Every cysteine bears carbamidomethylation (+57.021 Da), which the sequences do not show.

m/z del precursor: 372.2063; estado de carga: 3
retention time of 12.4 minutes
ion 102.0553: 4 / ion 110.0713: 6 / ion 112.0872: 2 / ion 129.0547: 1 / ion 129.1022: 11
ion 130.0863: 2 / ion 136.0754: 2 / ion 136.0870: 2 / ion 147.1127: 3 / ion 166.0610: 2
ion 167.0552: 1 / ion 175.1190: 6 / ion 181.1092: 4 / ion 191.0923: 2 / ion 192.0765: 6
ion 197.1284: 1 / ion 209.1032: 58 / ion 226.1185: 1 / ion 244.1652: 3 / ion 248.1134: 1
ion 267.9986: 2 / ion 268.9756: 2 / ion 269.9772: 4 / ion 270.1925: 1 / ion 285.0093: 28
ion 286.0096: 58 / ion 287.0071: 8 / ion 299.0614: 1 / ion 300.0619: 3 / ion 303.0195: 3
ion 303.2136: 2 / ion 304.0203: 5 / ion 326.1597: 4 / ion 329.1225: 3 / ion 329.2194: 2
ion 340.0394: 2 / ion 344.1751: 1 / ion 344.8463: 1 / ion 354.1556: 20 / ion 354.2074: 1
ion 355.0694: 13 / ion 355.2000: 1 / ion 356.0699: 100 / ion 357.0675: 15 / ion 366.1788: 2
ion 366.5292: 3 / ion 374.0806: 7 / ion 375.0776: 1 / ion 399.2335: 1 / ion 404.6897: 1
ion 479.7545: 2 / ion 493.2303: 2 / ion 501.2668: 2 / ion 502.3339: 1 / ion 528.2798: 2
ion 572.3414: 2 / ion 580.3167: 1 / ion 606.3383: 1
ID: RLEEQQRR (moderate)
Observed mass: 1113.597 Da
Ions assigned: 102.06 (Imm-E) | 112.09 (Imm-R-NH3) | 175.12 (y1) | 270.19 (b2) | 366.53 (prec-NH3^3) | 399.23 (b3) | 479.75 (y7^2) | 528.28 (b4)

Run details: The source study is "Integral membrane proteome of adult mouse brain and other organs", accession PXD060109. The biological source of the sample is Mus musculus. Conditions of this sample: genotype: wild type; material: lung; extract: integral membrane fraction (carbonate-extracted); time: adult. Digestion was done with trypsin.